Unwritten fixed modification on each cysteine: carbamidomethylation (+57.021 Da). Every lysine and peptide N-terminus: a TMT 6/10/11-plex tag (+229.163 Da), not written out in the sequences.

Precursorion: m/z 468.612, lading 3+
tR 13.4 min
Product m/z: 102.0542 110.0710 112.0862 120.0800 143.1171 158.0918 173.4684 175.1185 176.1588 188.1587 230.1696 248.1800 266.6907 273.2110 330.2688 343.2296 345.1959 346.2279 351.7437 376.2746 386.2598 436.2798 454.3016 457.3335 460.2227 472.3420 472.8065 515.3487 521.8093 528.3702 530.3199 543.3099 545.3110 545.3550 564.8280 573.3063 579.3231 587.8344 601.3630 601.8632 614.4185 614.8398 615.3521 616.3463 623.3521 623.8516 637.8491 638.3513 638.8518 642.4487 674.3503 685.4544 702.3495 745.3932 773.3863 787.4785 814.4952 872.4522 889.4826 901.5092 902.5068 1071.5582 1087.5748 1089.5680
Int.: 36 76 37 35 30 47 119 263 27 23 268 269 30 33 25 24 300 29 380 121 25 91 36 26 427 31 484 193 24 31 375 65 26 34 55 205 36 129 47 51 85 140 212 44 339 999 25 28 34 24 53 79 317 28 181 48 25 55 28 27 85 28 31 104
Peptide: N(deam)DLEAVKR
Estimated confidence: confident, 99%
Also possible: none close
Chemical formula: C55[13C]8H108N14[15N]2O19
Calculated mass: 1402.8186 Da
Bonds covered: 7 of 7
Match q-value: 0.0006
Species: Chaetomium thermophilum
Neutral mass: 1402.814 Da
Peak annotations: imm. E = 102.0542 | imm. R-NH3 = 112.0862 | y1-NH3 = 158.0918 | y1 = 175.1185 | tag ion = 230.1696 | y2++ = 266.6907 | y4-NH3++ = 343.2296 | b1 = 345.1959 | y4++ = 351.7437 | internal-VK = 457.3335 | b2 = 460.2227 | y6++ = 472.8065 | y2-NH3 = 515.3487 | y7-NH3++ = 521.8093 | internal-AVK = 528.3702 | y7++ = 530.3199 | a3 = 545.3110 | b3 = 573.3063 | y3-NH3 = 614.4185 | a4 = 674.3503 | y4-NH3 = 685.4544 | b4 = 702.3495 | a5 = 745.3932 | b5 = 773.3863 | y5-NH3 = 814.4952 | b6 = 872.4522

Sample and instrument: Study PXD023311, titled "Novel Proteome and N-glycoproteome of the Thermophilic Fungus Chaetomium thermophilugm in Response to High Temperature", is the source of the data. Organism(s): Thermochaetoides thermophila. Experimental condition: strain: CGMCC 3.17990; material: mycelium; medium: CCM medium; time: 3 days growth; temperature: 30, 50 and 55 °C mixed in one TMT set; fraction: 10. For digestion, trypsin was used. Setup: Q Exactive Plus, HCD.